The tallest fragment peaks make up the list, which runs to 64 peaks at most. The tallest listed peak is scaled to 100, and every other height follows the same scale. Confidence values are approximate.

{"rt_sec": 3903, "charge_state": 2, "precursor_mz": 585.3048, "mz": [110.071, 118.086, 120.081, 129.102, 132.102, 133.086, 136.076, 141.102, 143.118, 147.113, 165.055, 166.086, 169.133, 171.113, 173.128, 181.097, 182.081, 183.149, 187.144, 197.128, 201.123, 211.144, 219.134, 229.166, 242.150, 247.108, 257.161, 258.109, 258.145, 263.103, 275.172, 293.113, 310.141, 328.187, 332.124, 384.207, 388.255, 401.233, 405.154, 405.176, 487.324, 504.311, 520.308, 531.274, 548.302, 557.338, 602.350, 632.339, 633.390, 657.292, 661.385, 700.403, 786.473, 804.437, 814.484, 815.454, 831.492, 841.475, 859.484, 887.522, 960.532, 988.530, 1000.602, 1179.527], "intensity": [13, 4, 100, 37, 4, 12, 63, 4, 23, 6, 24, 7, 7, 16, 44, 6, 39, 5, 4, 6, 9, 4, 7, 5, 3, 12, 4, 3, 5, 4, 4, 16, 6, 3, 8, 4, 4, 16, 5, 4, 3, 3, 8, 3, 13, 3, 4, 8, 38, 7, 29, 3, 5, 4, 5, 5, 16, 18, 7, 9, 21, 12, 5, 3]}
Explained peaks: y1 (182.081), b3 (401.233), b4 (548.302), b5 (661.385), b7 (859.484), b8 (988.530), y2-18 (293.113), b3-17 (384.207), b4-17 (531.274), b7-18 (841.475), a4 (520.308), a5 (633.390), a7 (831.492), a8 (960.532), internal LP-28 (183.149), internal LP (211.144), imm. F (120.081), imm. Y (136.076)
Best match: LMRFLPTEY - 0.99
Mods: none
Chemical formula: C55H84N12O14S
Calculated monoisotopic mass: 1168.5951 Da
Precursor error: -0.0 ppm
Intensity explained: 53%
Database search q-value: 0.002
Protein: Formin-like protein 1 (FMNL1, O95466)
Organism: Homo sapiens
Residues the ladder does not order: L1-R3, P6-T7
Further peaks fit a co-eluting peptide: AVLTALDVLQK, charge 2, m/z 585.86; its peaks: y1 (147.113), b2 (171.113), y2 (275.172), y3 (388.255), y4 (487.324), y5 (602.350), y7 (786.473), y8 (887.522), y9 (1000.602)

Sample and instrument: Sample: Homo sapiens. The sample: material: lung tumor tissue; clinical group: non-small cell lung carcinoma; extract: MHC class I immunoprecipitation (W6/32), eluted peptides. The peptides were analyzed without enzymatic digestion. The instrument used was orbitrap.